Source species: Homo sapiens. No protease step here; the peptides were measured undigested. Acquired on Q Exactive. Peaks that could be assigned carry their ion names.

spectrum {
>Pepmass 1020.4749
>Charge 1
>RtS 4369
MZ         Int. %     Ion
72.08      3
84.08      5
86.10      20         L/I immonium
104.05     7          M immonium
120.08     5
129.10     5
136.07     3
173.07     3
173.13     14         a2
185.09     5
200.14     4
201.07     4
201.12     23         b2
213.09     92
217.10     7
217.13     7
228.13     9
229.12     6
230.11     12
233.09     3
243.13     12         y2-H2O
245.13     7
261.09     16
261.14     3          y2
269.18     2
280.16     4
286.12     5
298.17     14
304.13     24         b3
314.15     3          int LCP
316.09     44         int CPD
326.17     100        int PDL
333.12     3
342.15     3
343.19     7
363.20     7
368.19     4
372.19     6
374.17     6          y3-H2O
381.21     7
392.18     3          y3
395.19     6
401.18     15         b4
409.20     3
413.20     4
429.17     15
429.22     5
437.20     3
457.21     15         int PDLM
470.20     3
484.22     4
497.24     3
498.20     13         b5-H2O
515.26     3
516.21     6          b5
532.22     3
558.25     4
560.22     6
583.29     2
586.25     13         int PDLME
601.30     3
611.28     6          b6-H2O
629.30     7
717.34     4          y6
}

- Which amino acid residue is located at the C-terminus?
  The residue is leucine or isoleucine (L/I).

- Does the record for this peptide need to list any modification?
  None.

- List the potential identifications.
  SLCPDLMEI - firm, 99%

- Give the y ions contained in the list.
  y2, y3 and y6.

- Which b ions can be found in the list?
  b2, b3, b4 and b5.

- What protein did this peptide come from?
  Nucleolar protein 11 (NOL11, Q9H8H0), residues 468 to 476.

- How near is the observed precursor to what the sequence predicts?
  m/z (calc) = 1020.4740; error = +0.9 ppm.